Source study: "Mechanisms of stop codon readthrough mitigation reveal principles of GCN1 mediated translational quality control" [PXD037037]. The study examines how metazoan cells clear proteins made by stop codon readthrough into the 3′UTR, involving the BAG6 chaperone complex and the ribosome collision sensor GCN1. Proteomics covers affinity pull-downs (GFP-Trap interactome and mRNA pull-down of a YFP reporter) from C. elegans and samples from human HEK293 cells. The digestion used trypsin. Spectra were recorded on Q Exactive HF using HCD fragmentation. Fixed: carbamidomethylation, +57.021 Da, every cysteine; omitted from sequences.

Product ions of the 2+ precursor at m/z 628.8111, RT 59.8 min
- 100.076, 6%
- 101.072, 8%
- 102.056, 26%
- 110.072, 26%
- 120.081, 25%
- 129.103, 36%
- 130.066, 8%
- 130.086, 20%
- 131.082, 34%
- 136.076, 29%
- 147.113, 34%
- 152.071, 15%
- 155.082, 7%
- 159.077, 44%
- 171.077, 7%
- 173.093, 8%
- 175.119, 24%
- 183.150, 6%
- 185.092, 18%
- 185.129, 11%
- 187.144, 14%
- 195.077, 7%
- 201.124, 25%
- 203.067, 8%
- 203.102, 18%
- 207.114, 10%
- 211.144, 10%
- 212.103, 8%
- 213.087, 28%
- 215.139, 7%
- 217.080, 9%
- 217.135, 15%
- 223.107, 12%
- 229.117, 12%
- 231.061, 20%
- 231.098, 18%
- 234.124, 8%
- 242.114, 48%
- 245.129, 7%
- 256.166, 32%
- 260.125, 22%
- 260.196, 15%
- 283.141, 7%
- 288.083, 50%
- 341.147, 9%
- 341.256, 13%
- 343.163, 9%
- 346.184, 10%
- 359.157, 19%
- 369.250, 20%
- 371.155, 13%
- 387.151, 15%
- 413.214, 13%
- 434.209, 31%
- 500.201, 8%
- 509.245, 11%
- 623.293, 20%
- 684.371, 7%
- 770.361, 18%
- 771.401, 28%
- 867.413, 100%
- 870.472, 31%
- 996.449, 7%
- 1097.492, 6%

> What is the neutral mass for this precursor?
It comes to 1255.608 Da, via (m/z − 1.00728) × 2.

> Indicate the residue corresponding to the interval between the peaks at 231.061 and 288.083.
A difference of 57.022 is observed; it matches glycine (G), residue mass 57.021.

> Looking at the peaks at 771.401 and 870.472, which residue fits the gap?
Between the peaks lies a gap of 99.071, matching valine (V), for which the residue mass is 99.068.

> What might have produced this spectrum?
DDGVVSSLAHEK
Match probability: 0.99

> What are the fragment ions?
102.06 = Imm-E, 110.07 = Imm-H, 129.10 = y1-18, 130.09 = y1-17, 147.11 = y1, 203.07 = a2, 231.06 = b2, 256.17 = int GVV, 288.08 = b3, 359.16 = a4, 387.15 = b4, 413.21 = y3, 684.37 = y6, 771.40 = y7, 870.47 = y8

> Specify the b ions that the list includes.
b2, b3 and b4.